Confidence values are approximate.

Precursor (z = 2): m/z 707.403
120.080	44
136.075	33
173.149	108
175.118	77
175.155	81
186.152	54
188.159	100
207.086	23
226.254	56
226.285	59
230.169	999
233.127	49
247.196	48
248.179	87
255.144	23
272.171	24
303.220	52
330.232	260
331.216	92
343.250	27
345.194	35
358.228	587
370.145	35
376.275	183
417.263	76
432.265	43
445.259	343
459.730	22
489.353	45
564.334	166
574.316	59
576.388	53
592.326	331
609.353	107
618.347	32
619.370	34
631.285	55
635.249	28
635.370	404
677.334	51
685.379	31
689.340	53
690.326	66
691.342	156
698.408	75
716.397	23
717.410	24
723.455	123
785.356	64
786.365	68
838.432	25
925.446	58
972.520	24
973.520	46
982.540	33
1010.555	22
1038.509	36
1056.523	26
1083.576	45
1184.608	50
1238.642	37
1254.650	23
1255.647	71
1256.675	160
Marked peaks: 376.275 is y1; 489.353 is y2; 576.388 is y3; 723.455 is y4; 982.540 is y7; 1083.576 is y8; 331.216 is b1; 432.265 is b2; 691.342 is b5; 925.446 is b7; 1038.509 is b8; 303.220 is a1; 698.408 is precursor-H2O 2+; 120.080 is Imm-F; 230.169 is tag ion
What it could be: {"[+229.1629]-TTGSDFSLK[+229.1629]": 0.99}
Mods: a TMT 6/10/11-plex tag on the N-terminus and a TMT 6/10/11-plex tag on K9
Molecular formula: C57[13C]8H106N12[15N]2O20
Monoisotopic mass: 1412.7917 Da
Matched intensity: 32%
Cleavages seen: 6 of 8
Protein: Protein C3orf33 (C3orf33, Q6P1S2)
Residues: 245-253
Taxon: Homo sapiens
Precursor neutral mass: 1412.791 Da

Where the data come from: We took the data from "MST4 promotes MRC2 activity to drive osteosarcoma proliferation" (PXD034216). The sample was taken from Homo sapiens. Recorded for this sample: strain: SaOS-2; material: osteosarcoma cells; tmt mix: MST4 overexpression and empty vector control, three replicates each. The sample was digested using trypsin. Acquired on Orbitrap Fusion with HCD.